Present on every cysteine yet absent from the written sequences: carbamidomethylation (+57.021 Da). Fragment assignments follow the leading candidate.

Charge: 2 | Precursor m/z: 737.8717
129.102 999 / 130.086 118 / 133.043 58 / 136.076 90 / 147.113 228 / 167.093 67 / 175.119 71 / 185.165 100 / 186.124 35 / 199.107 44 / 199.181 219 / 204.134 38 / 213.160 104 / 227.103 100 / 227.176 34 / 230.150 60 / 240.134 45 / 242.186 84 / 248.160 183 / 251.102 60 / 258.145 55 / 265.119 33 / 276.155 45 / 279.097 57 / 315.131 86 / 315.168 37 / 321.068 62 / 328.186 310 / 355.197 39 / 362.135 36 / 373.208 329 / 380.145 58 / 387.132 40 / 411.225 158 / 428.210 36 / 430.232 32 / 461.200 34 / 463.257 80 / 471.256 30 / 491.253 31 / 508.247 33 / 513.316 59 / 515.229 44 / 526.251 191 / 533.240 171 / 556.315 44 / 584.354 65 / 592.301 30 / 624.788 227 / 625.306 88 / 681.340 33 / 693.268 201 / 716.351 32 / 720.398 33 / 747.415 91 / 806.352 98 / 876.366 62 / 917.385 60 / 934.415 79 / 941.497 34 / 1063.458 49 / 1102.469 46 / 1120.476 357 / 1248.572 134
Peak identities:
y1-18 129.102
y1-17 130.086
imm. C(cam) 133.043
y1 147.113
a2 199.181
b2 227.176
y2-18 258.145
y2 276.155
GEQ internal 315.131
KGE internal 315.168
y3-18 355.197
y3 373.208
CPE internal 387.132
y4-18 515.229
y4 533.240
y10^2 624.788
y11^2 681.340
y5 693.268
y6 806.352
y7-17 917.385
y7 934.415
y8 1063.458
y9-18 1102.469
y9 1120.476
y10 1248.572
Top hit: LLKGEQICCPEK
ID confidence: very strong, 99%
Molecular formula: C62H107N17O20S2
Calculated mass: 1473.7320 Da
Intensity explained: 57%
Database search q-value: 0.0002
From protein: Glycine reductase complex selenoprotein GrdB2 (grdB-2, Q73KU8)
Organism: Treponema denticola
Neutral mass: 1473.729 Da
Stretches of unproven order: none

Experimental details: In terms of species, the sample is from Treponema denticola ATCC 35405. The peptides result from digestion with trypsin. The peptides were measured on Q Exactive.